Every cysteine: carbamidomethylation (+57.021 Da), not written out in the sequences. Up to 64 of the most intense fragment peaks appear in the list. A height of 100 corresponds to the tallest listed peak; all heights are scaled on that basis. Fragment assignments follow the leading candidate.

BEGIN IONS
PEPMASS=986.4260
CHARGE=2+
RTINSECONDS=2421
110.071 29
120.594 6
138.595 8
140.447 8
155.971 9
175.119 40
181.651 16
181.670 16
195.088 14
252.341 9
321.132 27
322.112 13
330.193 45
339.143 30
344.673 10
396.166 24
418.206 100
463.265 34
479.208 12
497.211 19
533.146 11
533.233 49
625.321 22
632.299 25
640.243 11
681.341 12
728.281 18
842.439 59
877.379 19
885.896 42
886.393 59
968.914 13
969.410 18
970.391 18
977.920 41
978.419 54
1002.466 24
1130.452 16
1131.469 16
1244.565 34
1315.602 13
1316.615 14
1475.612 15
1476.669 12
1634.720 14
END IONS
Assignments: y1 +R at 175.119; y4 +AGD at 418.206; y5 +D at 533.233; y6 +V at 632.299; y8 +PI at 842.439; y9 +C at 1002.466; y11 +NQ at 1244.565; y12 +A at 1315.602; y13 +C at 1475.612; y16(2+) +HGT at 885.896; b3 +SNH at 339.143; b4 +G at 396.166; b5 +T at 497.211; b7 +CA at 728.281; b9 +NQ at 970.391; y16-NH3(2+) at 877.379; b3-H2O at 321.132; b3-NH3 at 322.112; b5-H2O at 479.208; precursor-NH3(2+) at 977.920; int(HG) at 195.088; immonium H at 110.071; y16(2+) iso1 at 886.393; precursor-NH3(2+) iso1 at 978.419; y12 iso1 at 1316.615
Rank 1: SNHGTCANQCPIVDAGDR, 0.99
Modifications: only the fixed ones
Error: +2.6 ppm
Intensity explained: 72%
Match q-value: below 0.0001
Source protein: DNA-directed RNA polymerase subunit beta (rpoB, P9WGY9)
Residues: 678-695
Protein's organism: Mycobacterium tuberculosis
Observed mass: 1970.837 Da
Stretches of unproven order: S1-N2, N8-Q9, P11-I12, A15-D17

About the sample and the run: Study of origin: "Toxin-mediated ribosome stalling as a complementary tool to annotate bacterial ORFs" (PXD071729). Organism(s): Mycobacterium tuberculosis H37Rv. Proteolytic enzyme: trypsin. Tandem mass spectra were obtained on Orbitrap Eclipse.